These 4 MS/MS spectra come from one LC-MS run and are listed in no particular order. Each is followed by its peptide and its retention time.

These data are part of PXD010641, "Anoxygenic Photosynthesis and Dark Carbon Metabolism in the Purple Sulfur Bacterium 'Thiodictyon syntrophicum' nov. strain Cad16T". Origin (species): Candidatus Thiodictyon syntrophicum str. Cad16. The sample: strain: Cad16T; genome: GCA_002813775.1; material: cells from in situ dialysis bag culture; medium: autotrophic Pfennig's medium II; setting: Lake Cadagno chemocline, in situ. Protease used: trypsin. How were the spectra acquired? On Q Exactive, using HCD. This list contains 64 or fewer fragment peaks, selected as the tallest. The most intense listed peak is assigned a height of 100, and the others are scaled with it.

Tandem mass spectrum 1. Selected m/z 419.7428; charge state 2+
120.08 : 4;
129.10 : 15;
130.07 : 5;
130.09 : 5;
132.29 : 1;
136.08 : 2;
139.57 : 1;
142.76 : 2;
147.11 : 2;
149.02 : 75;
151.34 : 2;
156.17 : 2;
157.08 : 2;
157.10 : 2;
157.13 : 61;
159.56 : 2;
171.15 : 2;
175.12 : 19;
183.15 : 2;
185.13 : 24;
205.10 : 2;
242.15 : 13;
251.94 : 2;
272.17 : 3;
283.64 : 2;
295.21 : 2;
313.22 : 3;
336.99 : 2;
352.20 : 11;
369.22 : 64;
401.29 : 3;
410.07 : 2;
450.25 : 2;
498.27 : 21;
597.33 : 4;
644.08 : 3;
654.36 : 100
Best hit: ALGVEPPR
Confidence: 99%
What each peak is:
120.08 : 4 = unknown;
129.10 : 15 = int(GV-CO);
130.07 : 5 = unknown;
130.09 : 5 = unknown;
132.29 : 1 = unknown;
136.08 : 2 = unknown;
139.57 : 1 = unknown;
142.76 : 2 = unknown;
147.11 : 2 = unknown;
149.02 : 75 = unknown;
151.34 : 2 = unknown;
156.17 : 2 = unknown;
157.08 : 2 = unknown;
157.10 : 2 = int(GV);
157.13 : 61 = a2;
159.56 : 2 = unknown;
171.15 : 2 = unknown;
175.12 : 19 = y1;
183.15 : 2 = unknown;
185.13 : 24 = b2;
205.10 : 2 = unknown;
242.15 : 13 = b3;
251.94 : 2 = unknown;
272.17 : 3 = y2;
283.64 : 2 = unknown;
295.21 : 2 = unknown;
313.22 : 3 = unknown;
336.99 : 2 = unknown;
352.20 : 11 = y3-NH3;
369.22 : 64 = y3;
401.29 : 3 = unknown;
410.07 : 2 = unknown;
450.25 : 2 = unknown;
498.27 : 21 = y4;
597.33 : 4 = y5;
644.08 : 3 = unknown;
654.36 : 100 = y6
RT: 29.6 min

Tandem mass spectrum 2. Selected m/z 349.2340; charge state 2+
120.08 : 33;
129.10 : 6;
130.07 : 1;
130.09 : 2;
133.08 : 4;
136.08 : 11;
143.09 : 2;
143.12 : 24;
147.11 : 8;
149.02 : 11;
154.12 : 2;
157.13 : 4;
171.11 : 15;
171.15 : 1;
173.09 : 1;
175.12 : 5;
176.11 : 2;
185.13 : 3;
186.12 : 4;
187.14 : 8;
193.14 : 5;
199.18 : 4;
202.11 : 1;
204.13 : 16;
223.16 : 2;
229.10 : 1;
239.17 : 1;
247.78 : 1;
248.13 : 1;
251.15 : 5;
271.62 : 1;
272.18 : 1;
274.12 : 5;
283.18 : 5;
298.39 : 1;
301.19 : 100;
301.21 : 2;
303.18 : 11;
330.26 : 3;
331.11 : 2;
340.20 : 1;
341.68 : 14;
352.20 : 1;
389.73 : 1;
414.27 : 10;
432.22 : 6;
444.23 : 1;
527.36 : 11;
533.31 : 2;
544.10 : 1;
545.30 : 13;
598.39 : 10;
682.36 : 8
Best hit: VALLPGK
Confidence: 99%
What each peak is:
120.08 : 33 = unknown;
129.10 : 6 = y1-H2O;
130.07 : 1 = unknown;
130.09 : 2 = y1-NH3;
133.08 : 4 = unknown;
136.08 : 11 = unknown;
143.09 : 2 = unknown;
143.12 : 24 = a2;
147.11 : 8 = y1;
149.02 : 11 = unknown;
154.12 : 2 = unknown;
157.13 : 4 = int(AL-CO);
171.11 : 15 = b2;
171.15 : 1 = unknown;
173.09 : 1 = unknown;
175.12 : 5 = unknown;
176.11 : 2 = unknown;
185.13 : 3 = int(AL);
186.12 : 4 = y2-H2O;
187.14 : 8 = unknown;
193.14 : 5 = unknown;
199.18 : 4 = unknown;
202.11 : 1 = unknown;
204.13 : 16 = y2;
223.16 : 2 = unknown;
229.10 : 1 = unknown;
239.17 : 1 = unknown;
247.78 : 1 = unknown;
248.13 : 1 = unknown;
251.15 : 5 = unknown;
271.62 : 1 = unknown;
272.18 : 1 = unknown;
274.12 : 5 = unknown;
283.18 : 5 = y3-H2O;
298.39 : 1 = unknown;
301.19 : 100 = y3;
301.21 : 2 = unknown;
303.18 : 11 = unknown;
330.26 : 3 = unknown;
331.11 : 2 = unknown;
340.20 : 1 = unknown;
341.68 : 14 = unknown;
352.20 : 1 = unknown;
389.73 : 1 = unknown;
414.27 : 10 = y4;
432.22 : 6 = unknown;
444.23 : 1 = unknown;
527.36 : 11 = y5;
533.31 : 2 = unknown;
544.10 : 1 = unknown;
545.30 : 13 = unknown;
598.39 : 10 = y6;
682.36 : 8 = unknown
RT: 34.6 min

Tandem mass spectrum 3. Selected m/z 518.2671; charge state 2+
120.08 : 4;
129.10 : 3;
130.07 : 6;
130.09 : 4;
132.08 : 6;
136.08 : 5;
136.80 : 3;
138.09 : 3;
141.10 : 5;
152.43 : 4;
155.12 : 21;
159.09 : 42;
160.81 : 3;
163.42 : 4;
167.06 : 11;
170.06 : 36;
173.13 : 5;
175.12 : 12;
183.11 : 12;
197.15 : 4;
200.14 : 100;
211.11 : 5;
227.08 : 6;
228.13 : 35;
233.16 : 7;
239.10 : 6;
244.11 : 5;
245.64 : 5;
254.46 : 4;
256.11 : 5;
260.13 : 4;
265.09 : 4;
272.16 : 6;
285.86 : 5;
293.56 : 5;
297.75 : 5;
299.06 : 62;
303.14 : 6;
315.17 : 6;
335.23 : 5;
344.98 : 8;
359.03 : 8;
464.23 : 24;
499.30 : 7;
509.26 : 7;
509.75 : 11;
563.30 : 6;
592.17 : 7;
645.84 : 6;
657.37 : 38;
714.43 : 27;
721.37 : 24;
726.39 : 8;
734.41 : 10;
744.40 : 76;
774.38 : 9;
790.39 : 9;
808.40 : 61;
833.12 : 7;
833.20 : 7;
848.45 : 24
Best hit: NLSGTVAM(+15.99)AR
Confidence: 99%
What each peak is:
120.08 : 4 = unknown;
129.10 : 3 = unknown;
130.07 : 6 = unknown;
130.09 : 4 = unknown;
132.08 : 6 = unknown;
136.08 : 5 = unknown;
136.80 : 3 = unknown;
138.09 : 3 = unknown;
141.10 : 5 = unknown;
152.43 : 4 = unknown;
155.12 : 21 = unknown;
159.09 : 42 = unknown;
160.81 : 3 = unknown;
163.42 : 4 = unknown;
167.06 : 11 = unknown;
170.06 : 36 = unknown;
173.13 : 5 = unknown;
175.12 : 12 = y1;
183.11 : 12 = unknown;
197.15 : 4 = unknown;
200.14 : 100 = a2;
211.11 : 5 = b2-NH3;
227.08 : 6 = unknown;
228.13 : 35 = b2;
233.16 : 7 = unknown;
239.10 : 6 = unknown;
244.11 : 5 = unknown;
245.64 : 5 = unknown;
254.46 : 4 = unknown;
256.11 : 5 = unknown;
260.13 : 4 = unknown;
265.09 : 4 = unknown;
272.16 : 6 = int(TVA);
285.86 : 5 = unknown;
293.56 : 5 = unknown;
297.75 : 5 = unknown;
299.06 : 62 = unknown;
303.14 : 6 = unknown;
315.17 : 6 = b3;
335.23 : 5 = unknown;
344.98 : 8 = unknown;
359.03 : 8 = unknown;
464.23 : 24 = y4;
499.30 : 7 = y5-CH4SO;
509.26 : 7 = unknown;
509.75 : 11 = precursor-NH3++;
563.30 : 6 = y5;
592.17 : 7 = unknown;
645.84 : 6 = unknown;
657.37 : 38 = y7-CH4SO;
714.43 : 27 = unknown;
721.37 : 24 = y7;
726.39 : 8 = unknown;
734.41 : 10 = unknown;
744.40 : 76 = y8-CH4SO;
774.38 : 9 = unknown;
790.39 : 9 = unknown;
808.40 : 61 = y8;
833.12 : 7 = unknown;
833.20 : 7 = unknown;
848.45 : 24 = unknown
RT: 20.3 min

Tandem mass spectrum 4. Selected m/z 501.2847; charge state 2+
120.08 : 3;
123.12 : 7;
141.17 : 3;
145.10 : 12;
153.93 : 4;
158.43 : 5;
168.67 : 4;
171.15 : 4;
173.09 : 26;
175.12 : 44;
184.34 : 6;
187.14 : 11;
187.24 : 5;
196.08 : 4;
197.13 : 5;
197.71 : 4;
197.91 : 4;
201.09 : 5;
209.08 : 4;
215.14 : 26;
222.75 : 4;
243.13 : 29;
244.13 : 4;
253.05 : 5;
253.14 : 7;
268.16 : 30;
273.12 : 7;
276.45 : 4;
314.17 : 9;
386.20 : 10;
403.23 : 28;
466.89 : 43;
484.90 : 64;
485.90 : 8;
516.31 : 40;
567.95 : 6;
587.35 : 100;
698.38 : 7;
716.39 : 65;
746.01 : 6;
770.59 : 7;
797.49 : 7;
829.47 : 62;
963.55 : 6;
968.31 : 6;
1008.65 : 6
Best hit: ATLEAILDR
Confidence: 99%
What each peak is:
120.08 : 3 = unknown;
123.12 : 7 = unknown;
141.17 : 3 = unknown;
145.10 : 12 = a2;
153.93 : 4 = unknown;
158.43 : 5 = unknown;
168.67 : 4 = unknown;
171.15 : 4 = unknown;
173.09 : 26 = b2;
175.12 : 44 = y1;
184.34 : 6 = unknown;
187.14 : 11 = int(TL-CO);
187.24 : 5 = unknown;
196.08 : 4 = unknown;
197.13 : 5 = int(TL-H2O);
197.71 : 4 = unknown;
197.91 : 4 = unknown;
201.09 : 5 = int(EA);
209.08 : 4 = unknown;
215.14 : 26 = int(TL);
222.75 : 4 = unknown;
243.13 : 29 = int(LE);
244.13 : 4 = unknown;
253.05 : 5 = unknown;
253.14 : 7 = unknown;
268.16 : 30 = b3-H2O;
273.12 : 7 = y2-NH3;
276.45 : 4 = unknown;
314.17 : 9 = int(LEA);
386.20 : 10 = y3-NH3;
403.23 : 28 = y3;
466.89 : 43 = unknown;
484.90 : 64 = unknown;
485.90 : 8 = unknown;
516.31 : 40 = y4;
567.95 : 6 = unknown;
587.35 : 100 = y5;
698.38 : 7 = y6-H2O;
716.39 : 65 = y6;
746.01 : 6 = unknown;
770.59 : 7 = unknown;
797.49 : 7 = unknown;
829.47 : 62 = y7;
963.55 : 6 = unknown;
968.31 : 6 = unknown;
1008.65 : 6 = unknown
RT: 58.2 min